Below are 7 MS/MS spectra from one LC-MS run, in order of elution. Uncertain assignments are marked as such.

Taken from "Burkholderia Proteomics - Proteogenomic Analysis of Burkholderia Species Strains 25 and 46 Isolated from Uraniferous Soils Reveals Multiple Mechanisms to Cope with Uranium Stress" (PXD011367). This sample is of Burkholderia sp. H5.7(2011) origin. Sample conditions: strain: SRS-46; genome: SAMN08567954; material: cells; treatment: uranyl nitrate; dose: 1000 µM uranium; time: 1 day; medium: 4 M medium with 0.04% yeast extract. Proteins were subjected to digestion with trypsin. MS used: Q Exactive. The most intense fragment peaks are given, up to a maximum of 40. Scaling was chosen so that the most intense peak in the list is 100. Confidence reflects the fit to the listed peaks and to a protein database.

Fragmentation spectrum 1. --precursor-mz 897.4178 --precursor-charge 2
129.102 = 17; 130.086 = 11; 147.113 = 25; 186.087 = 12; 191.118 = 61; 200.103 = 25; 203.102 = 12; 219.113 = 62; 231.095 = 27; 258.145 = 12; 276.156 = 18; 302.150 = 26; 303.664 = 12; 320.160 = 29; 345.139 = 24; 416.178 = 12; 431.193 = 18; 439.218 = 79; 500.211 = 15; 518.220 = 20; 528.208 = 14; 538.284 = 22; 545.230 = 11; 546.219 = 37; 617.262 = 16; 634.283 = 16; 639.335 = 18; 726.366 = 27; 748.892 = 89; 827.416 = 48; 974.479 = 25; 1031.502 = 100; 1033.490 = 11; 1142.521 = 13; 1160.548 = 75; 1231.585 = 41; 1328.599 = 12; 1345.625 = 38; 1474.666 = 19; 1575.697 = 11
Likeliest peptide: no confident match
Measured neutral mass: 1792.821 Da

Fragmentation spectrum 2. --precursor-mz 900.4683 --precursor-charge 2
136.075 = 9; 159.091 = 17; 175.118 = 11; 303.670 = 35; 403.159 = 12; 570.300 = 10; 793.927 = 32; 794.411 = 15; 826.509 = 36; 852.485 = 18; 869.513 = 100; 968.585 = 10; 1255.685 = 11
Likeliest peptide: WTDAADTAVPLAELK(+43.01)R
ID confidence: very low, 30%
Measured neutral mass: 1798.922 Da
Assigned peaks: y7 = 869.513, y7-NH3 = 852.485, imm(W) = 159.091, b3 = 403.159, y1 = 175.118, y11 = 1255.685, y8 = 968.585

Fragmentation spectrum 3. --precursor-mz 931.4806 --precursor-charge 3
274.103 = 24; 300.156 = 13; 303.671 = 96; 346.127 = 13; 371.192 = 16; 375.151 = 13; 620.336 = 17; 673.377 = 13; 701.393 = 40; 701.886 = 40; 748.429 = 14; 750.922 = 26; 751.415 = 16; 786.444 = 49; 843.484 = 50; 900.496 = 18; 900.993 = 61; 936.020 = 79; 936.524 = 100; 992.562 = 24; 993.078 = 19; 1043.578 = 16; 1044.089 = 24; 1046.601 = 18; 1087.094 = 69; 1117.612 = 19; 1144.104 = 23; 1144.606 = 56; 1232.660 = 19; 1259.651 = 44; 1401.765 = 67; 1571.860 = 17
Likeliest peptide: SGETEDSTIADIAVGLN(+0.98)AGQIKTGSLSR selected as M+1
ID confidence: low, 45%
Runners-up: SGETEDSTIADIAVGLNAGQIKTGSLSR selected as M+2, low, 45%
A deamidated peptide is hard to tell from a heavier isotope of the unmodified one.
Measured neutral mass: 2791.420 Da (M+1 peak)
Assigned peaks, taking the likeliest candidate: y22 2+ = 1087.094, y18 2+ = 900.993, y23 2+ = 1144.606, y17 2+ = 843.484, y25 2+ = 1259.651, y14 2+ = 701.886, b3 = 274.103, y21 2+ iso1 = 1044.089, y12 = 1232.660, y10 = 1046.601, y6 = 620.336, int ADIA = 371.192, y15 2+ = 751.415, y21 2+ = 1043.578, y7 = 748.429, y13 2+ = 673.377, int TED = 346.127, int IAD = 300.156, b4 = 375.151

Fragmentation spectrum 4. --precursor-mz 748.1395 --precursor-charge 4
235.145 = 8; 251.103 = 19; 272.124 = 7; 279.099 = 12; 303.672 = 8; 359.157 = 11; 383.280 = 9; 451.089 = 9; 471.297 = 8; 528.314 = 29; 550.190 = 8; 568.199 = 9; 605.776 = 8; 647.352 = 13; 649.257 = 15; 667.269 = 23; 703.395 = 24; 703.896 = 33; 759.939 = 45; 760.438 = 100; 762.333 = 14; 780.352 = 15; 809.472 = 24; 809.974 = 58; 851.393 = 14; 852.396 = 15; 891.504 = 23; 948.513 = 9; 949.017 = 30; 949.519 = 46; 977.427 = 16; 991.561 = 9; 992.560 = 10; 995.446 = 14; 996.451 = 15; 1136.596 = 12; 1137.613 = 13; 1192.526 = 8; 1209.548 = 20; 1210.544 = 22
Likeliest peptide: EGD(+14.02)DHVIASGVDYVILRPGPLADEPGVGK
ID confidence: very low, 15%
Runners-up: EGDD(+14.02)HVIASGVDYVILRPGPLADEPGVGK, very low, 15%; E(+14.02)GDDHVIASGVDYVILRPGPLADEPGVGK, very low, 10%
Localization is not certain.
Measured neutral mass: 2988.529 Da
Assigned peaks, taking the likeliest candidate: y15 2+ = 759.939, y14 2+ iso1 = 703.896, y16 2+ = 809.472, y14 2+ = 703.395, b6 = 667.269, b12 iso1 = 1210.544, b12 = 1209.548, b10-H2O = 977.427, b6-H2O = 649.257, b10 iso1 = 996.451, b7 = 780.352, b10 = 995.446, b7-H2O = 762.333, b8 = 851.393, y12 = 1136.596, int SGVD = 359.157, int ILR = 383.280, y18 2+ = 948.513, b5 = 568.199, b5-H2O = 550.190, int GVD = 272.124

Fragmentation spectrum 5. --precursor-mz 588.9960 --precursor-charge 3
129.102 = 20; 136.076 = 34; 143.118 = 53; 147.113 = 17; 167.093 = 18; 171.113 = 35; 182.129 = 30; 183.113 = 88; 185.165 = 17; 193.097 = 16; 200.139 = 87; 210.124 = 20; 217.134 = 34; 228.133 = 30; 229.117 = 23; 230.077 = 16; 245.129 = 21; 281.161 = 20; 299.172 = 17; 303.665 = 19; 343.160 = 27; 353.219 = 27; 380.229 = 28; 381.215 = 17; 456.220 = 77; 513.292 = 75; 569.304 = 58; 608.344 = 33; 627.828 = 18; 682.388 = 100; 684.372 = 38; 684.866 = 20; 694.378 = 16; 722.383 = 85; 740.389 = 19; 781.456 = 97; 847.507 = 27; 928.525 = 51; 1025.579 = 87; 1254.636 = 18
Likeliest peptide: QVAVLDNPFVLLH(+57.02)DK
ID confidence: low, 50%
Runners-up: QVAVLDNPFVLLHD(+57.02)K, very low, 25%
Localization is not certain.
Measured neutral mass: 1763.966 Da
Assigned peaks, taking the likeliest candidate: y5 = 682.388, y6 = 781.456, a2 = 200.139, y8 = 1025.579, b7-H2O = 722.383, y3 = 456.220, y8 2+ = 513.292, y4 = 569.304, int VA-CO = 143.118, y7 = 928.525, y11 2+ = 684.372, int VA = 171.113, int PF-CO = 217.134, b6-H2O = 608.344, b2 = 228.133, b4-H2O = 380.229, int LDN = 343.160, int LD = 229.117, int PF = 245.129, b3-H2O = 281.161, b2-H2O = 210.124, y1-H2O = 129.102, b7 = 740.389, y10 2+ = 627.828, y10 = 1254.636, y1 = 147.113, b4-NH3 = 381.215, b3 = 299.172, int DN = 230.077

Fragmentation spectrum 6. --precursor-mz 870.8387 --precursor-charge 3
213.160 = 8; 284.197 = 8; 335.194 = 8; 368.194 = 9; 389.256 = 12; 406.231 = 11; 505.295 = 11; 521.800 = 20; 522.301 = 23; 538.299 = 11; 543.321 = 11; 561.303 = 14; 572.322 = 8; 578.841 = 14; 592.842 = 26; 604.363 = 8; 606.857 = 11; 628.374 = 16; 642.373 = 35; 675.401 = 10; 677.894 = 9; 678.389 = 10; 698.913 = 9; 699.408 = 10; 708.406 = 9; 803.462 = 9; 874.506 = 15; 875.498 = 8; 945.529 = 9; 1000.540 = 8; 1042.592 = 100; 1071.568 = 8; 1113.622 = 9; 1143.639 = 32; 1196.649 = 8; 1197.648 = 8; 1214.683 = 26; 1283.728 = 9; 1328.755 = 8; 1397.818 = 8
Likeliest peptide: K(+14.02)FVGDKPDVIVAIATPAAQSVVAATK
ID confidence: low, 50%
Runners-up: KFVGD(+14.02)KPDVIVAIATPAAQSVVAATK, very low, 35%
Localization is not certain.
Measured neutral mass: 2609.494 Da
Assigned peaks, taking the likeliest candidate: y11 = 1042.592, b12 2+ = 642.373, y12 = 1143.639, y13 = 1214.683, y11 2+ iso1 = 522.301, y11 2+ = 521.800, y9 = 874.506, b5 = 561.303, b3 = 389.256, b11 2+ = 606.857, y7 = 675.401, b13 2+ iso1 = 699.408, b10 = 1113.622, y8 = 803.462, int PAAQ = 368.194, b13 2+ = 698.913, y10 = 945.529, b12 = 1283.728, y13-NH3 = 1197.648, b9 = 1000.540, int VI = 213.160, int IVA = 284.197, y13-H2O = 1196.649, y12 2+ = 572.322

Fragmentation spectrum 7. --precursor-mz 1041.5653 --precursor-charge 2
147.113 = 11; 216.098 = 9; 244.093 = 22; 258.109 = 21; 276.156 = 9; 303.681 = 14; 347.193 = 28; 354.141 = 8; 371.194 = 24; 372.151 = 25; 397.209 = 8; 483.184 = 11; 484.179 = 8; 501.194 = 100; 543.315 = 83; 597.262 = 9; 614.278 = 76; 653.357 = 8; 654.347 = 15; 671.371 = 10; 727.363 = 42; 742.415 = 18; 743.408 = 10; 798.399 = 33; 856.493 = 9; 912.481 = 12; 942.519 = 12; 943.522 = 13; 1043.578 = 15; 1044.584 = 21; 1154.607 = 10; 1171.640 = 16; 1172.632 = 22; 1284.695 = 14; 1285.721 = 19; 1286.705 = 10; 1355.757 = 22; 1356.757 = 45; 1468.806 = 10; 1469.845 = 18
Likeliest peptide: (+57.02)-DAQELIALQASLTQPVAEK
ID confidence: low, 60%
Runners-up: D(+57.02)AQELIALQASLTQPVAEK, very low, 15%
Localization is not certain.
Measured neutral mass: 2081.116 Da
Assigned peaks, taking the likeliest candidate: b4 = 501.194, y5 = 543.315, b5 = 614.278, b6 = 727.363, b7 = 798.399, y3 = 347.193, b3 = 372.151, int QEL = 371.194, b2 = 244.093, y13 = 1355.757, int QE = 258.109, y11 = 1171.640, y6-NH3 = 654.347, y10 = 1043.578, y1 = 147.113, b4-H2O = 483.184, y11-NH3 = 1154.607, y6 = 671.371, a2 = 216.098, y2 = 276.156, y6-H2O = 653.357, int PVAE = 397.209, b3-H2O = 354.141